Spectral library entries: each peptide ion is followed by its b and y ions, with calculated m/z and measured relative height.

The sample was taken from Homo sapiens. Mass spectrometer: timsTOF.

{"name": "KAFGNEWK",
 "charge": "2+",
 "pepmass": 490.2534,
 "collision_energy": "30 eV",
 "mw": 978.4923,
 "masses": [333.192,347.208,462.235,518.272,576.278,633.299,647.315,780.367,851.405],
 "heights": [45,41,42,10,29,42,42,20,100],
 "ion": ["y2","b3","y3","b5","y4","y5","b6","y6","y7"]}

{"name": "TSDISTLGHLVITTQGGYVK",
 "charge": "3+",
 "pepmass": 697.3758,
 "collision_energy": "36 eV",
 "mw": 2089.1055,
 "masses": [304.114,409.245,466.266,523.287,651.346,658.372,686.883,743.425,752.394,775.383,837.465,853.441,894.007,951.520,966.525,995.036,1025.526,1065.594,1124.595,1178.678],
 "heights": [28,29,58,48,35,54,47,100,33,26,65,56,69,83,51,42,6,34,35,13],
 "ion": ["b3","y3","y4","y5","y6","y12 2+","y13 2+","y14 2+","y7","b8","y16 2+","y8","y17 2+","y18 2+","y9","y19 2+","b10","y10","b11","y11"]}

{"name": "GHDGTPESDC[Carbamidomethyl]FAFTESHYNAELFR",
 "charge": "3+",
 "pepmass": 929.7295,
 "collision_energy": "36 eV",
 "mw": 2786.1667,
 "masses": [322.187,435.271,468.184,694.279,749.394,792.876,912.457,1003.939,1056.369,1160.502,1203.437,1211.026,1265.591,1297.050],
 "heights": [100,12,76,58,38,95,11,40,56,83,46,85,45,56],
 "ion": ["y2","y3","b5","b7","y6","y13 2+","y7","y16 2+","b10","y19 2+","b11","y20 2+","y10","y22 2+"]}

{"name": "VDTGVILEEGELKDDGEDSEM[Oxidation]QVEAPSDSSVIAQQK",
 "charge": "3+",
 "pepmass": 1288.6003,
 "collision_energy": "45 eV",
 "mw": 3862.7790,
 "masses": [585.324,698.408,860.484,1126.005,1159.595,1230.632,1255.642,1317.584,1359.675],
 "heights": [94,100,44,41,21,60,50,87,53],
 "ion": ["b6","b7","y8","y21 2+","y11","y12","b12","b24 2+","y13"]}

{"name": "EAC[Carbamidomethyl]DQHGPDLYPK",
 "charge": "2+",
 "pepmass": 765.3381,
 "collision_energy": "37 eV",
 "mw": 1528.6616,
 "masses": [244.166,407.229,476.145,520.313,732.393,741.262,789.414,926.473,1010.363,1054.532,1123.447,1286.511],
 "heights": [100,56,80,30,68,53,24,66,28,42,69,47],
 "ion": ["y2","y3","b4","y4","y6","b6","y7","y8","b9","y9","b10","b11"]}

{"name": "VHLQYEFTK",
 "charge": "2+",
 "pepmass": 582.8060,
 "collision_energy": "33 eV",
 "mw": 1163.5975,
 "masses": [237.135,395.229,478.277,687.335,770.383,815.393,917.452,928.477],
 "heights": [71,100,78,9,41,54,9,74],
 "ion": ["b2","y3","b4","y5","b6","y6","b7","y7"]}

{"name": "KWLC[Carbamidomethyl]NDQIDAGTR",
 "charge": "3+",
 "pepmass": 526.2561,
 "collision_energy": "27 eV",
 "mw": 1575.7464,
 "masses": [276.167,333.188,404.225,409.187,428.266,473.216,519.252,588.296,632.336,702.339,760.395,817.366,875.422,945.425],
 "heights": [19,16,31,37,22,26,100,12,25,12,20,17,18,34],
 "ion": ["y2","y3","y4","b6 2+","b3","b7 2+","y5","b4","y6","b5","y7","b6","y8","b7"]}